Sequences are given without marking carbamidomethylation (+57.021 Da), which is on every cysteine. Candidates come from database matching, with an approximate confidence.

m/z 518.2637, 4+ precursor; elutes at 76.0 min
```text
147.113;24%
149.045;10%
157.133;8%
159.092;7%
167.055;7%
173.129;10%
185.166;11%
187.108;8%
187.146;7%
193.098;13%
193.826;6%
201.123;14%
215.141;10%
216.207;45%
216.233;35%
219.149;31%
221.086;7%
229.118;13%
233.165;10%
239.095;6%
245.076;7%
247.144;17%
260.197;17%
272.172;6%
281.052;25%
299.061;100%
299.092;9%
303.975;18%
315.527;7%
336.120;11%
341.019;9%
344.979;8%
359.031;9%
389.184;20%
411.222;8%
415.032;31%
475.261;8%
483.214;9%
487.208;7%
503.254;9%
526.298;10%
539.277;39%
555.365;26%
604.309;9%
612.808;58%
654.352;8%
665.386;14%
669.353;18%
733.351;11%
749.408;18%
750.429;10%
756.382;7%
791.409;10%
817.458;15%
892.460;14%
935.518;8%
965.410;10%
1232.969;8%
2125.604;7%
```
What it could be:
1. FVIDEELFGQTHQHELK (prob. 99%)
Modifications: none | Precursor mass error: +1.9 ppm | Bonds covered: 12 of 16 | Protein: E3 ubiquitin-protein ligase NEDD4 (NEDD4, F1MJ10) | Protein positions: 1121-1137
Assigned peaks: 147.11 (y1); 219.15 (a2); 247.14 (b2); 260.20 (y2); 475.26 (b4); 526.30 (y4); 539.28 (y9^2); 604.31 (b5); 612.81 (y10^2); 654.35 (y5); 669.35 (y11^2); 733.35 (b6); 791.41 (y6); 892.46 (y7)

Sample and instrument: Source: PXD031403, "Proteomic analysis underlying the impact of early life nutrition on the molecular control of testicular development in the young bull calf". The sample under study is from Bos taurus. Conditions of this sample: material: testes parenchyma. For digestion, trypsin was used. Tandem mass spectra were obtained on Q Exactive by means of HCD fragmentation.